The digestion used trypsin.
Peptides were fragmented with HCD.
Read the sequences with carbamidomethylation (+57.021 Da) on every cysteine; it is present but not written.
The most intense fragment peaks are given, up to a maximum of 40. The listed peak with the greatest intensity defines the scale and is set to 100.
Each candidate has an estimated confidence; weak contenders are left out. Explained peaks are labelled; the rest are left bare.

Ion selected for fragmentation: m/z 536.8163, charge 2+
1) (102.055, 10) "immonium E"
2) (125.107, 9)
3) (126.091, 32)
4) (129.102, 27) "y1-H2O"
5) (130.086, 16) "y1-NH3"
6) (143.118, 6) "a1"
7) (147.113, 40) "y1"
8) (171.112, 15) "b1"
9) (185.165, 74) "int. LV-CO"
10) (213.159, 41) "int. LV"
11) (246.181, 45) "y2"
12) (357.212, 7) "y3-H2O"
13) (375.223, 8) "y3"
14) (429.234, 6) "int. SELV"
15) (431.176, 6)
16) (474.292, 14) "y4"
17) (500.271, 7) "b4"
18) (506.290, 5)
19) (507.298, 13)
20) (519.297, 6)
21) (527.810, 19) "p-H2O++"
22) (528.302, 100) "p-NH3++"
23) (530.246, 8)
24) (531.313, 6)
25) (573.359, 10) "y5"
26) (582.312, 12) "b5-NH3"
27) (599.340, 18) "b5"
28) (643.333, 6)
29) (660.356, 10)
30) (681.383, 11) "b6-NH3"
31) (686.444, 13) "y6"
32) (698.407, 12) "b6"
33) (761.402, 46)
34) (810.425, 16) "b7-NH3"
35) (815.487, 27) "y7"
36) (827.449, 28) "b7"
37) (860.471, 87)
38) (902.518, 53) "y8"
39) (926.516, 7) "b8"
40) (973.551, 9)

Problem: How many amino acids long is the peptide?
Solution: 9 amino acid residues.

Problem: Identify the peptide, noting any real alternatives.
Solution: [Acetyl]-KSELVVEVK
Probability: 99%